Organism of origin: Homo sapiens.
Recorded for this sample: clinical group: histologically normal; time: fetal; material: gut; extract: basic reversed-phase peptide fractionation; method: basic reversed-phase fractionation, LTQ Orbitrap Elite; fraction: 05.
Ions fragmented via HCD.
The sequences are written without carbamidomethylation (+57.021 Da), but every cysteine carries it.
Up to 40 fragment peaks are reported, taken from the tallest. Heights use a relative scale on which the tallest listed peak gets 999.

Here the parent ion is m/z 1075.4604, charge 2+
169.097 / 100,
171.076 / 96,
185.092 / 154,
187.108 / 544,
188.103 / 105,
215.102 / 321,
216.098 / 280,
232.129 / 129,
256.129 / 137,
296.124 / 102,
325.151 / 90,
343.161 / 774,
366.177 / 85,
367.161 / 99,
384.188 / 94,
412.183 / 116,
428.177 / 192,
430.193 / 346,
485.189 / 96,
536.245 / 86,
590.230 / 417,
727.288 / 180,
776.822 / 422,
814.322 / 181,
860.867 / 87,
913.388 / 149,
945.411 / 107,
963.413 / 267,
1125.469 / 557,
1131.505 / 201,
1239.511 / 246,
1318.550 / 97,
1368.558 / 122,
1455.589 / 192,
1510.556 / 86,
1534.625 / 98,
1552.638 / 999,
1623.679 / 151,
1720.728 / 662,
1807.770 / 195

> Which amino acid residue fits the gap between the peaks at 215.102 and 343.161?
With a residue mass of 128.059, glutamine (Q) matches the gap of 128.059.

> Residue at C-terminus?
S, that is, serine.

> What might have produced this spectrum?
DVQSPAPSENPDVSHPEEES
Probability correct: 0.99

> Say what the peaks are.
int PA 169.097, int SP 185.092, a2 187.108, int QS-28 188.103, b2 215.102, int QS 216.098, int SPA 256.129, b3-18 325.151, b3 343.161, int QSPA 384.188, b4-18 412.183, int PSEN 428.177, b4 430.193, int PEEE 485.189, int PDVSH 536.245, y5 590.230, y6 727.288, y14^2 776.822, y7 814.322, y16^2 860.867, y8 913.388, y10 1125.469, y11 1239.511, y12 1368.558, y13 1455.589, y14-18 1534.625, y14 1552.638, y15 1623.679, y16 1720.728, y17 1807.770

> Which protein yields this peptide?
Thiamine transporter 2 (SLC19A3, Q9BZV2), residues 469 to 488.

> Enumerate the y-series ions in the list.
y5, y6, y7, y8, y10, y11, y12, y13, y14, y15, y16 and y17.

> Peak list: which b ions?
b2, b3 and b4.